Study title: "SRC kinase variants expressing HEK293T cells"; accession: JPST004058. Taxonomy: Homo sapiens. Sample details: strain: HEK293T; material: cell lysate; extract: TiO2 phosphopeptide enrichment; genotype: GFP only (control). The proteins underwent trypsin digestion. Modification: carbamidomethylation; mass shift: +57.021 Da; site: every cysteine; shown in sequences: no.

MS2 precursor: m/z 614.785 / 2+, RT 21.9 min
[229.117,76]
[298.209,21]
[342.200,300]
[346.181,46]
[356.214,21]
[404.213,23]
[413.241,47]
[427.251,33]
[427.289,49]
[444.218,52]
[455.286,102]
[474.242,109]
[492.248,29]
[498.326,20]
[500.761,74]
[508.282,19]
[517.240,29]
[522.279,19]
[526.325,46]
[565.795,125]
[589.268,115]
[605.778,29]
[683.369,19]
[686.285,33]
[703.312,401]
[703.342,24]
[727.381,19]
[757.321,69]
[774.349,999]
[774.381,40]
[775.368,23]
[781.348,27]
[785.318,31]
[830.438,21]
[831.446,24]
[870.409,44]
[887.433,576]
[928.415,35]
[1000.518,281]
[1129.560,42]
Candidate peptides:
  DGKFS[+79.9663]PIQEK: fairly high, 90%
Modified residues: phosphorylation on S5
Chemical formula: C51H82N13O20P
Calculated mass: 1227.5537 Da
Intensity explained: 8%
Backbone bonds with an ion: 3 of 9
Observed mass: 1227.555 Da
Order taken from the database: D1-K3, S5-I7, Q8-K10
Fragment assignments:
ion	m/z
y3	404.213
y6	781.348
y7	928.415
y6-H3PO4	683.369
y7-H3PO4	830.438
y9-H3PO4 2+	508.282
b5-H3PO4	517.240
b7-H3PO4	727.381
precursor-H3PO4 2+	565.795
precursor-H2O 2+	605.778
Likely co-fragmented peptide: VEIIANDQGNR, 2+, precursor 614.82. Ions: b2 229.117, b3 342.200, y3 346.181, b4 455.286, y4 474.242, b5 526.325, y5 589.268, y6 703.312, y7 774.349, y8 887.433, y9 1000.518, y10 1129.560